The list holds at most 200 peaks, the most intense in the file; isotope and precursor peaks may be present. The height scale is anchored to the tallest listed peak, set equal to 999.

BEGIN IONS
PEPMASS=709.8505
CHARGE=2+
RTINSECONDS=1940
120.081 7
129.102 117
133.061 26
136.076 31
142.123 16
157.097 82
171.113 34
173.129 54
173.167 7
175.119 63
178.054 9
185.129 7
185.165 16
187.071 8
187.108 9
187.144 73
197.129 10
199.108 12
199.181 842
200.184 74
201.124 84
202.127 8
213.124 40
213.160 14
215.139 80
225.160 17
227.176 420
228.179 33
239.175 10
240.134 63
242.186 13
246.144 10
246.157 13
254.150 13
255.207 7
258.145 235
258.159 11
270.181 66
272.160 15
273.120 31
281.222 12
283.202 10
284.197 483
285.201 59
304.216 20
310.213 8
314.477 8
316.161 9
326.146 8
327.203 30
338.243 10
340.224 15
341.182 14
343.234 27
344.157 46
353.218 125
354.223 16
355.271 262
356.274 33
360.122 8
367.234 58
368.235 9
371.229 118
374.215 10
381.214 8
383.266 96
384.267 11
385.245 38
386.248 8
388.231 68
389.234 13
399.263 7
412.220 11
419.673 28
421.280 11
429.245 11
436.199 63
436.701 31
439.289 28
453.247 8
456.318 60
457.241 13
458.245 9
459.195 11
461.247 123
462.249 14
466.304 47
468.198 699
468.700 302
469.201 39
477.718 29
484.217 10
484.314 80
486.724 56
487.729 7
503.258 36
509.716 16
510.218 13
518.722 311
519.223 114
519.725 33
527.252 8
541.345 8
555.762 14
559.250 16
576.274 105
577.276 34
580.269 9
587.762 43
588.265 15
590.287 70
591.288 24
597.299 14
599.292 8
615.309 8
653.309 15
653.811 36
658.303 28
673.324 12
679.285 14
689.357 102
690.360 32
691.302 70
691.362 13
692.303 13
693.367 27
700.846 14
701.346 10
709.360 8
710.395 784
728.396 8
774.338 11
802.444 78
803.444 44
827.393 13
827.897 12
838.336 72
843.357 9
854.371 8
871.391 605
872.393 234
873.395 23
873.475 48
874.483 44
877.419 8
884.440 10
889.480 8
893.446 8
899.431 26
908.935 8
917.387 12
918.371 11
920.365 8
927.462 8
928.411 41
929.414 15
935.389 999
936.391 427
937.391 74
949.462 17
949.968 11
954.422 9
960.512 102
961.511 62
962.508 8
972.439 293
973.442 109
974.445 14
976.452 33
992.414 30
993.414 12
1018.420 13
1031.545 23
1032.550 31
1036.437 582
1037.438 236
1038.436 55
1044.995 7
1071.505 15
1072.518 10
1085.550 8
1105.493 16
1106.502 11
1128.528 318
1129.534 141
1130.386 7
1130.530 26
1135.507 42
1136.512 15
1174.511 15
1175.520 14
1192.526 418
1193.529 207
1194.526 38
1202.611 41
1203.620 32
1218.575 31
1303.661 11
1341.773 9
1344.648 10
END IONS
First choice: LIGVTPM[Oxidation]DDSQAR (confidence 99%)
Modified residues: oxidation on M7; Elemental formula: C58H99N17O22S; Monoisotopic mass: 1417.6871 Da; Precursor error: -0.5 ppm; Share of listed intensity explained: 76%; Bonds covered: 12 of 12; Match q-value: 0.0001; Taxon: Synechocystis sp.; Precursor neutral mass: 1417.686 Da
Fragment annotation:
  175.119 y1+
  246.157 y2+
  374.215 y3+
  461.247 y4+
  576.274 y5+
  691.302 y6+
  838.336 y7+
  419.673 y7++
  935.389 y8+
  468.198 y8++
  1036.437 y9+
  518.722 y9++
  1135.507 y10+
  1192.526 y11+
  653.309 y12++
  227.176 b2+
  284.197 b3+
  383.266 b4+
  484.314 b5+
  728.396 b7+
  559.250 y5-NH3+
  774.338 y7-CH4SO+
  871.391 y8-CH4SO+
  917.387 y8-H2O+
  918.371 y8-NH3+
  436.199 y8-CH4SO++
  459.195 y8-H2O++
  972.439 y9-CH4SO+
  1018.420 y9-H2O+
  486.724 y9-CH4SO++
  509.716 y9-H2O++
  1071.505 y10-CH4SO+
  1128.528 y11-CH4SO+
  1174.511 y11-H2O+
  587.762 y11-H2O++
  466.304 b5-H2O+
  199.181 a2+
  355.271 a4+
  456.318 a5+
  700.846 prec-H2O++
  129.102 GV-CO internal
  157.097 GV internal
  171.113 IG internal
  173.129 VT-CO internal
  199.108 TP internal
  201.124 VT internal
  240.134 GVT-H2O internal
  258.145 GVT internal
  270.181 IGV internal
  360.122 PM[Oxidation]D internal
  371.229 IGVT internal
  200.184 a2+ isotope
  202.127 VT internal isotope
  228.179 b2+ isotope
  285.201 b3+ isotope
  356.274 a4+ isotope
  384.267 b4+ isotope
  436.701 y8-CH4SO++ isotope
  462.249 y4+ isotope
  468.700 y8++ isotope
  469.201 y8++ 2nd isotope
  510.218 y9-H2O++ isotope
  519.223 y9++ isotope
  519.725 y9++ 2nd isotope
  577.276 y5+ isotope
  588.265 y11-H2O++ isotope
  692.303 y6+ isotope
  701.346 prec-H2O++ isotope
  872.393 y8-CH4SO+ isotope
  873.395 y8-CH4SO+ 2nd isotope
  936.391 y8+ isotope
  937.391 y8+ 2nd isotope
  973.442 y9-CH4SO+ isotope
  974.445 y9-CH4SO+ 2nd isotope
  1037.438 y9+ isotope
  1038.436 y9+ 2nd isotope
  1129.534 y11-CH4SO+ isotope
  1130.530 y11-CH4SO+ 2nd isotope
  1136.512 y10+ isotope
  1175.520 y11-H2O+ isotope
  1193.529 y11+ isotope
  1194.526 y11+ 2nd isotope

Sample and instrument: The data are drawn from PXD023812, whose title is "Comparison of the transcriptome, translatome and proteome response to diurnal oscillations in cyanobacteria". The biological material was derived from Synechocystis sp. PCC 6803 substr. GT-I. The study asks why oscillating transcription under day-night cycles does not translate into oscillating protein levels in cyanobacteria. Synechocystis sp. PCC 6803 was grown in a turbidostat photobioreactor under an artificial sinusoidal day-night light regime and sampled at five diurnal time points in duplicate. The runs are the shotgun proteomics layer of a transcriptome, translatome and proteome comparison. Sample details: strain: PCC 6803 substrain GT-I; material: cells; medium: BG-11; setting: turbidostat photobioreactor, artificial day-night light regime, 7% CO2. Digestion enzyme: trypsin. Measured on Q Exactive HF (HCD).